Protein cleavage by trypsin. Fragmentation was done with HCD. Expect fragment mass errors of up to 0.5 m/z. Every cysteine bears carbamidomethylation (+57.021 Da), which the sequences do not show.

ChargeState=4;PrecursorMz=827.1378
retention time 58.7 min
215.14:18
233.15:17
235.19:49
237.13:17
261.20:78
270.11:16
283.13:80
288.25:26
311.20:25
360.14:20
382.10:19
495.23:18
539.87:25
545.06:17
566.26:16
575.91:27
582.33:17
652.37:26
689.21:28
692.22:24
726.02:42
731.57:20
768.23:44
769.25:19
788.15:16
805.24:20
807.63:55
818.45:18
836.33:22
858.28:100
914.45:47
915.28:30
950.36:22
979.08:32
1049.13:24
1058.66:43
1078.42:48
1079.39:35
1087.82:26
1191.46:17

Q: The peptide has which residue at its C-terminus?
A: Lysine, i.e. K.

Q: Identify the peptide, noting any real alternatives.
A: YFPHFIASDLGTEITYFSEHNFGQQDNK (99%)

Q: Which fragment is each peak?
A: 261.20 [y2], 283.13 [a2], 311.20 [b2], 539.87 [b9^2], 545.06 [b4], 652.37 [y11^2], 689.21 [y6], 692.22 [b5], 726.02 [y12^2], 805.24 [b6], 807.63 [y13^2], 836.33 [y7], 858.28 [y14^2], 914.45 [y15^2], 950.36 [y8], 979.08 [y16^2], 1049.13 [y18-H2O^2], 1078.42 [b9], 1079.39 [b9+i], 1191.46 [b10]